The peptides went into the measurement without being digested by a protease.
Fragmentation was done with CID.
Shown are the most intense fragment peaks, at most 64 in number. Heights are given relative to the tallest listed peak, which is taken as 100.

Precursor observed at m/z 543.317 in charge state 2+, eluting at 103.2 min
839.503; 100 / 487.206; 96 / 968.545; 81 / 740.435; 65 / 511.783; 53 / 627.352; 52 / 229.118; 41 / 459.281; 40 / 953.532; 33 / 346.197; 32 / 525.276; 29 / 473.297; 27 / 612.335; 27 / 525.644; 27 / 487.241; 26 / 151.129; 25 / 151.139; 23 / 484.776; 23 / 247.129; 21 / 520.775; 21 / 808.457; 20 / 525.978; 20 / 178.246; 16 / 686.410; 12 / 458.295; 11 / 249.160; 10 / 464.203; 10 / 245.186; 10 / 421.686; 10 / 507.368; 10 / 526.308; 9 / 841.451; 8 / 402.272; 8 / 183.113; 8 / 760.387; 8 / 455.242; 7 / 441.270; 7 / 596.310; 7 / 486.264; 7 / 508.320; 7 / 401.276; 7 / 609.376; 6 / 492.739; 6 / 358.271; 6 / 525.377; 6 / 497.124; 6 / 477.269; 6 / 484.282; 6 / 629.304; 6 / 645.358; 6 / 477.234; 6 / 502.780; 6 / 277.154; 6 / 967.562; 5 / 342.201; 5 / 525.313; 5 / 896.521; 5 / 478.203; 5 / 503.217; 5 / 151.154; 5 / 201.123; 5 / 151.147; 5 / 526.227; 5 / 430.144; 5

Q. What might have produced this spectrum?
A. ILVDWLVEV (0.99)

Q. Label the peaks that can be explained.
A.
247.13 → y2 +EV
346.20 → y3 +V
459.28 → y4 +L
645.36 → y5 +W
760.39 → y6 +D
441.27 → b4
627.35 → b5 +W
740.44 → b6 +L
839.50 → b7 +V
968.55 → b8 +E
229.12 → y2-H2O
841.45 → y7-H2O
342.20 → internal LVE

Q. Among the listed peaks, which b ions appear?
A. b4, b5, b6, b7 and b8.

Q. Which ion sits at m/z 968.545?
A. The ion b8 accounts for m/z 968.545: the first 8 residues (ILVDWLVE), charge 1+.

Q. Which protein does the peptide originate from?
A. Cyclin-A1 (CCNA1, P78396), residues 246 to 254 (not unique: other genes encoding it, 2).